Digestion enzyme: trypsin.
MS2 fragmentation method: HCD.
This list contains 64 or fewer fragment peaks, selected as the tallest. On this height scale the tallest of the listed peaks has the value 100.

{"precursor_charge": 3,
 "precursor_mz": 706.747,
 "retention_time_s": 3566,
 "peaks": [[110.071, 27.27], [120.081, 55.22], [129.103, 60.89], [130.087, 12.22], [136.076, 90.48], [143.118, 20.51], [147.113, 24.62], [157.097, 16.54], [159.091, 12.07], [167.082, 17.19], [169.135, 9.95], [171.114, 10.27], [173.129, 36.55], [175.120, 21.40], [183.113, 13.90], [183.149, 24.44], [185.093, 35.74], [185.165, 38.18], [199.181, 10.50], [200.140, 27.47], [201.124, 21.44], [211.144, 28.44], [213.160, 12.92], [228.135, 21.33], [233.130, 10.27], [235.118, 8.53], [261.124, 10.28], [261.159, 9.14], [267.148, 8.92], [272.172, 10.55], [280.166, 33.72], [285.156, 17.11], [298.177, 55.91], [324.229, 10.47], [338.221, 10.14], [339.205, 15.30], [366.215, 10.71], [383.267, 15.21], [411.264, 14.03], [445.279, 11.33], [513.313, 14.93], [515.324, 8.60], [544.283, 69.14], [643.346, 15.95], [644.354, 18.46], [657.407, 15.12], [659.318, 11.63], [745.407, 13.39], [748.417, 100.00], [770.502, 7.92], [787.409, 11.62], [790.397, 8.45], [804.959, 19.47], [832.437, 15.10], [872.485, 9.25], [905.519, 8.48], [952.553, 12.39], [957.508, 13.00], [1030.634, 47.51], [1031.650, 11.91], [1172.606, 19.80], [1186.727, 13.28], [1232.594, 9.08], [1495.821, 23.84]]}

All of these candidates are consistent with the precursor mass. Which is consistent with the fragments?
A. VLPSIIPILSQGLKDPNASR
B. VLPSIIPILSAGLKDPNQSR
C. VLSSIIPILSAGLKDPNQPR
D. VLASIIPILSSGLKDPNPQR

A, which is VLPSIIPILSQGLKDPNASR. b and y ions with a match: 11 for A, 8 for B, 3 for C and 2 for D.

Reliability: 99%
Explained peaks: 748.417 (y14 2+), 544.283 (y5), 298.177 (int(LPS)), 185.165 (a2), 280.166 (int(LPS-H2O)), 1495.821 (y14), 175.120 (y1), 1172.606 (y11), 804.959 (y15 2+), 643.346 (y12 2+), 411.264 (int(LPSI)), 957.508 (y9), 213.160 (b2), 659.318 (y6), 787.409 (y7), 324.229 (int(IIP))